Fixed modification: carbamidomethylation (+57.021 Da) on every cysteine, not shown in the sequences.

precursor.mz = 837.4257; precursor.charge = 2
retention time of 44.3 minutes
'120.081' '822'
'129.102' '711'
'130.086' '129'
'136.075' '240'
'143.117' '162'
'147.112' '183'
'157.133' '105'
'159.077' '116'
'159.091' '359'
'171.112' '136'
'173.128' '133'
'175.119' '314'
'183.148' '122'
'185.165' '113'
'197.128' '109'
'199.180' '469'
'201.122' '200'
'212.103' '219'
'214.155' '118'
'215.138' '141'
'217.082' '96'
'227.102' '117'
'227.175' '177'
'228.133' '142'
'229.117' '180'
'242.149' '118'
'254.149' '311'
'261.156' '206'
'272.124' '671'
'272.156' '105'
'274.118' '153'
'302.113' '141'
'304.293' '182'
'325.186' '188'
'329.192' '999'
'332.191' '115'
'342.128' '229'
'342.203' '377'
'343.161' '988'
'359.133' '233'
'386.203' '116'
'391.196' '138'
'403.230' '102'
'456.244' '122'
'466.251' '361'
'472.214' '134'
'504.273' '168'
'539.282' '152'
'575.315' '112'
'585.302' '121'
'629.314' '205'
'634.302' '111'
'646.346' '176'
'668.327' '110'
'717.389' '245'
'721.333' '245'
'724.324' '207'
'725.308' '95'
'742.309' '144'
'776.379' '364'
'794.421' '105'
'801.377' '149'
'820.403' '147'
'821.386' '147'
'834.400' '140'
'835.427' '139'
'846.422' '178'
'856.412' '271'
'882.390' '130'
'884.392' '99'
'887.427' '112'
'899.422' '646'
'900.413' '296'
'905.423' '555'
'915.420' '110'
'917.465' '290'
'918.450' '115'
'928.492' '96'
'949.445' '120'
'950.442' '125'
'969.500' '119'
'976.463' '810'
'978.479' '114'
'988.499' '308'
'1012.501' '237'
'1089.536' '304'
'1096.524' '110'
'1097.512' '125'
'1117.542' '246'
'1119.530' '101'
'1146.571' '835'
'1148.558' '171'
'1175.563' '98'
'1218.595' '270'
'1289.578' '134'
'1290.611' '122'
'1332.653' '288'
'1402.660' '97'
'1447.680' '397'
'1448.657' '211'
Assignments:
y1: 175.119
y3: 329.192
y4: 466.251
y5: 629.314
y6: 776.379
y7: 905.423
y8: 976.463
y9: 1089.536
y10: 1146.571
y11: 1332.653
y12: 1447.680
b2: 227.175
b3: 342.203
b5: 585.302
a2: 199.180
int(GLA): 242.149
int(DWG): 359.133
imm F: 120.081
imm Y: 136.075
imm W: 159.091
Leading candidate: LIDWGLAEFYHPGR
Assignment confidence: 0.99
Modified residues: none
Molecular formula: C80H112N20O20
Matched intensity: 36%
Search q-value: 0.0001
From protein: non-specific serine/threonine protein kinase (TGGT1_263070, S7WDT1)
Order not shown by the fragments: P12-G13

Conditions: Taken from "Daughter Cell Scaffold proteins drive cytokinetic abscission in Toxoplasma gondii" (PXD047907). Species of origin: Toxoplasma gondii GT1. The study characterises Daughter Cell Scaffold proteins (DCS1, DCS2, PP2A-B2/DCS3) needed for cytokinetic abscission in Toxoplasma gondii tachyzoites. HA-tagged auxin-degradable strains and the parental Tir1 strain were used in anti-HA co-immunoprecipitations, with input and bound fractions analysed by mass spectrometry to find interacting partners. Experimental condition: material: tachyzoites. The protein sample was treated with trypsin for digestion. The instrument in this experiment was Q Exactive.